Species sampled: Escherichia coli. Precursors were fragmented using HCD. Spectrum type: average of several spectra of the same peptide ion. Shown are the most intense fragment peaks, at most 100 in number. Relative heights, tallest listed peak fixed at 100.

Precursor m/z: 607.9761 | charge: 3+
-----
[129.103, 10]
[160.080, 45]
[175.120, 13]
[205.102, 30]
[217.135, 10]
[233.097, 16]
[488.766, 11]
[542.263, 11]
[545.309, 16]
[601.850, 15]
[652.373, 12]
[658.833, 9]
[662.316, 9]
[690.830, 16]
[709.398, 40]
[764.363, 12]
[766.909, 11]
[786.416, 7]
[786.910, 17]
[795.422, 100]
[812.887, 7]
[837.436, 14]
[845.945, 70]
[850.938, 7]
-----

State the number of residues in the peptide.
Number of residues: 16.

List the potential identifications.
MTGDNTLIHSHGINRR (confident, 99%)

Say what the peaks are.
* 175.120 = y1+
* 205.102 = a2+
* 233.097 = b2+
* 488.766 = y8++
* 545.309 = y9++
* 601.850 = y10++
* 652.373 = y11++
* 709.398 = y12++
* 766.909 = y13++
* 786.416 = y14-H2O++
* 786.910 = y14-NH3++
* 795.422 = y14++
* 837.436 = y15-NH3++
* 845.945 = y15++

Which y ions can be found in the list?
y1, y8, y9, y10, y11, y12, y13, y14 and y15.

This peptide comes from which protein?
Hydrogenase-2 small chain (hybO, P69741), residues 1 to 16.

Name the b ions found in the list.
b2.

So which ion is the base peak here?
The ion at m/z 795.422 is y14++, corresponding to the last 14 residues (GDNTLIHSHGINRR), charge 2+.